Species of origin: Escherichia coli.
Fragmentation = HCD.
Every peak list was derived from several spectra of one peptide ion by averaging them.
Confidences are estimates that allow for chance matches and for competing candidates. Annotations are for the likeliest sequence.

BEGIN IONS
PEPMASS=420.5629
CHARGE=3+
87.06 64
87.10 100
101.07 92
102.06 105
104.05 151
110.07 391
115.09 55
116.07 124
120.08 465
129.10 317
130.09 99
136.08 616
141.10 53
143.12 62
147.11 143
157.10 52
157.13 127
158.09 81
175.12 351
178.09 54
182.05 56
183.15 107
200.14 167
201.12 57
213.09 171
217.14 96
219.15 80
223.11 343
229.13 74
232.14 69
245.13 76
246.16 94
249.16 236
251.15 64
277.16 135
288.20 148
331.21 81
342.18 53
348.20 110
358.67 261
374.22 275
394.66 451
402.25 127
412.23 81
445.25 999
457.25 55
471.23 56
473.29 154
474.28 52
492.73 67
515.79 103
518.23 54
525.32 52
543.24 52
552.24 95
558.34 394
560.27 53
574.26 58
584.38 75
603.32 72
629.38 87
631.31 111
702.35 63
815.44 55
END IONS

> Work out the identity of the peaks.
immonium Q (101.07), immonium Y (136.08), y1-NH3 (158.09), y1 (175.12), y2-NH3 (229.13), y2 (246.16), a2 (249.16), b2 (277.16), b3 (348.20), y3 (374.22), b4 (445.25), y5 (558.34), b5 (560.27), a6 (603.32), y6 (629.38), b6 (631.31), b7 (702.35), b8 (815.44)

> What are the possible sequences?
YLAPDAAIAQAR
Reliability: 0.99
Alternatives: none